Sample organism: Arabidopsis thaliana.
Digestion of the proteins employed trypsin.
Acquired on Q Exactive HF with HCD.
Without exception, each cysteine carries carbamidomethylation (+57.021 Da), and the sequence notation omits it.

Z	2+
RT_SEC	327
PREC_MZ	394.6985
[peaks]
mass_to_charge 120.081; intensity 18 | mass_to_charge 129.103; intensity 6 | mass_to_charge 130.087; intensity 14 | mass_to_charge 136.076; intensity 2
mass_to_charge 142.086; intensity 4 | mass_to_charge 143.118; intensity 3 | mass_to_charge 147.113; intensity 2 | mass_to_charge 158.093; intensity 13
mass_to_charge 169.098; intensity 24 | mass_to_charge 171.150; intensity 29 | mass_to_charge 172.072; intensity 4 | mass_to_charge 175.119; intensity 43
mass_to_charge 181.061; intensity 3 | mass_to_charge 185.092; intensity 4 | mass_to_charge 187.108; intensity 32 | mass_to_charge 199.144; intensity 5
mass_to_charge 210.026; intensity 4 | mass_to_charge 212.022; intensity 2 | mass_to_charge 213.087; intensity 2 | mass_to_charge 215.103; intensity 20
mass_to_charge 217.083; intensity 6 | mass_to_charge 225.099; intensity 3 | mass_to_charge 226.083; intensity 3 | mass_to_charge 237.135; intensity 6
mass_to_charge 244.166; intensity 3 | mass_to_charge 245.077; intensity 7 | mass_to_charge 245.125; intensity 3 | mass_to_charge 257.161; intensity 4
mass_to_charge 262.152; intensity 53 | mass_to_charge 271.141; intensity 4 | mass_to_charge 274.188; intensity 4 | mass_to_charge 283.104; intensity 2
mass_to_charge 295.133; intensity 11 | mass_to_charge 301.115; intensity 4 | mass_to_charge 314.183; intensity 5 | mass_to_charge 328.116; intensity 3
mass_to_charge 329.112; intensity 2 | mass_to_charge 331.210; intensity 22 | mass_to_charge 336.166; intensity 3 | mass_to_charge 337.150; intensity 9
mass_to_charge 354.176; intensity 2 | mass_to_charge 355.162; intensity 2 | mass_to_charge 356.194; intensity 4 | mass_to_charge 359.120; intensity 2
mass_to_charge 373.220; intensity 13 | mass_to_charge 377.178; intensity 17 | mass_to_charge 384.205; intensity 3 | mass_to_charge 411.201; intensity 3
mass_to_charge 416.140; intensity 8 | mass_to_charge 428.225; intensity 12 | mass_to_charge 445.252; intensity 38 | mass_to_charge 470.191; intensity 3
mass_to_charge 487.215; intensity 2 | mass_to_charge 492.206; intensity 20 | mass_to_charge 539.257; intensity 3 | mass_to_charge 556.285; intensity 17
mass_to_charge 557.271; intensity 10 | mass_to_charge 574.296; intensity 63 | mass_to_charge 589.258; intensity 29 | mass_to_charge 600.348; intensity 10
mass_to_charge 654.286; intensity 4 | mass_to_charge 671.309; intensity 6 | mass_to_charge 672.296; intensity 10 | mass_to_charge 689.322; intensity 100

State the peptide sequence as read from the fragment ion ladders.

Converting the precursor at m/z 394.6985 (2+) to neutral mass gives 787.382 Da.

y-ion series, C-terminus onward, starting at 19.018 (water plus a proton):
y1 175.119: +156.101 = R
y2 274.188: +99.069 = V
y3 331.210: +57.022 = G
y4 445.252: +114.042 = N
y5 574.296: +129.044 = E
y6 689.322: +115.026 = D
What remains between the final y ion and the whole peptide (MH+)? 99.07 = V

The assignment is VDENGVR, and calculation gives its mass as 787.382 Da.

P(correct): 99%
Ion assignments:
- y1-NH3, 158.093
- internal-NG, 172.072
- y1, 175.119
- a2, 187.108
- b2, 215.103
- internal-DE-CO, 217.083
- internal-DE, 245.077
- y2-NH3, 257.161
- internal-NGV, 271.141
- y2, 274.188
- internal-ENG-H2O, 283.104
- internal-ENG, 301.115
- y3-NH3, 314.183
- y3, 331.210
- internal-DEN, 359.120
- internal-DENG, 416.140
- y4-NH3, 428.225
- y4, 445.252
- y5-H2O, 556.285
- y5-NH3, 557.271
- y5, 574.296
- y6-H2O, 671.309
- y6-NH3, 672.296
- y6, 689.322